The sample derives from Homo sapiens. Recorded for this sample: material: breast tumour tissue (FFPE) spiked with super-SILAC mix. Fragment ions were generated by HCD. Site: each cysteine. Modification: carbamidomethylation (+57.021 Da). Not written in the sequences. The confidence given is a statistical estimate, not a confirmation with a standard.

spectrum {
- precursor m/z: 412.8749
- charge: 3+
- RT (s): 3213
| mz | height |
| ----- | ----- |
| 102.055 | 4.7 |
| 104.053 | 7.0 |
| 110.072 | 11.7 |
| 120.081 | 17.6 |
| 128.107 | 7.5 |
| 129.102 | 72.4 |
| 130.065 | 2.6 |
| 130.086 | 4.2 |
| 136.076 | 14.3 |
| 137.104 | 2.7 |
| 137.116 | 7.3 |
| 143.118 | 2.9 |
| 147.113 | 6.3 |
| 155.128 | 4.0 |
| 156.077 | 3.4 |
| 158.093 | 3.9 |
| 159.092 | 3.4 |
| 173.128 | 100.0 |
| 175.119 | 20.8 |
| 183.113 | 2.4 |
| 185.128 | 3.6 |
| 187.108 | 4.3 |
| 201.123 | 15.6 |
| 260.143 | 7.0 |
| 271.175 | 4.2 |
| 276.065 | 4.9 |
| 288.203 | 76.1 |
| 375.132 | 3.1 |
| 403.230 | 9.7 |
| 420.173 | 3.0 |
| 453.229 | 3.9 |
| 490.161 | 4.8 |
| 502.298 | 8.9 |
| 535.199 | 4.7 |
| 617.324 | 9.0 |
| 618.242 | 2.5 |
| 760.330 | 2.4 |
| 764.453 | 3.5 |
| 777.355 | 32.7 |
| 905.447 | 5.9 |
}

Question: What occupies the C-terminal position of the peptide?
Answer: Arginine (R)

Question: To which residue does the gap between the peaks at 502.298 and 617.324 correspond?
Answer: Gap 115.026: aspartate (D), residue mass 115.027.

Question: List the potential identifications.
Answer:
#1 SIMKCDVDIR (0.99)

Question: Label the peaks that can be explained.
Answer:
m/z 104.053: immonium M
m/z 158.093: y1-17
m/z 173.128: a2
m/z 175.119: y1
m/z 183.113: b2-18
m/z 201.123: b2
m/z 260.143: internal-MK
m/z 271.175: y2-17
m/z 276.065: internal-CD
m/z 288.203: y2
m/z 375.132: internal-CDV
m/z 403.230: y3
m/z 420.173: internal-MKC
m/z 453.229: y7^2
m/z 490.161: internal-CDVD
m/z 502.298: y4
m/z 535.199: internal-MKCD
m/z 617.324: y5
m/z 760.330: y6-17
m/z 777.355: y6
m/z 905.447: y7

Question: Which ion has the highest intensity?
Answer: m/z 173.128 represents a2, namely the first 2 residues (SI), charge 1+, minus CO.

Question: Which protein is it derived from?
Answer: Actin, cytoplasmic 2 (ACTG1, P63261), residues 281 to 290 (other genes whose proteins hold it: 2).